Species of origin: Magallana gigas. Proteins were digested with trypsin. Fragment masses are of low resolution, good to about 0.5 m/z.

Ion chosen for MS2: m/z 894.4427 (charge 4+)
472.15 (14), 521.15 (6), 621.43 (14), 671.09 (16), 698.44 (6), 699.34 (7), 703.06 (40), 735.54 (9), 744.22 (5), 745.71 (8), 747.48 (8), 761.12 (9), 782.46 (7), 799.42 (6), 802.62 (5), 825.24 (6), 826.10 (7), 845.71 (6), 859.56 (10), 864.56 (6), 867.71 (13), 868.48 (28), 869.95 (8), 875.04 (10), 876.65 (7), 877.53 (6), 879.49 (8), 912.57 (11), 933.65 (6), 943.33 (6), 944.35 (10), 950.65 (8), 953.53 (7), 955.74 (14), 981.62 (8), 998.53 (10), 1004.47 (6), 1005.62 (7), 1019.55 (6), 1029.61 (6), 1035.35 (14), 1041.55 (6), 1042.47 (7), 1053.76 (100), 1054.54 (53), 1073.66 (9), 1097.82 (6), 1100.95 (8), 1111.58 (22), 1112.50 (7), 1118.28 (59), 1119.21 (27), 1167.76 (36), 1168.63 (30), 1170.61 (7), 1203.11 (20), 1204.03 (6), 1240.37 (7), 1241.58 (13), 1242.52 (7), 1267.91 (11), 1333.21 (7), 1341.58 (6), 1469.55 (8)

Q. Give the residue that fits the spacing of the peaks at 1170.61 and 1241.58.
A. Measured gap 70.97 versus residue mass 71.04: a match to alanine (A).

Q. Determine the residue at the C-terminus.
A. Lysine [K].

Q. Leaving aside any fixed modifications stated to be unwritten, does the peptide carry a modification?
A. Negative.

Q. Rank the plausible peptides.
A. NELDPETLEEAVEPVLFEDKPTGQFIINMEK - 99%

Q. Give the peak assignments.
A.
472.15,b4
521.15,y4
621.43,b11++
698.44,b6
703.06,y18+++
735.54,b13++
747.48,y6
761.12,y13++
799.42,b7
912.57,b8
955.74,y16++
1004.47,y8-H2O
1035.35,y27+++
1041.55,b9
1053.76,y18++
1073.66,y28+++
1111.58,y29+++
1118.28,y19++
1167.76,y20++
1170.61,b10
1203.11,y21++
1241.58,b11
1242.52,b11 iso1
1267.91,y22++
1469.55,b13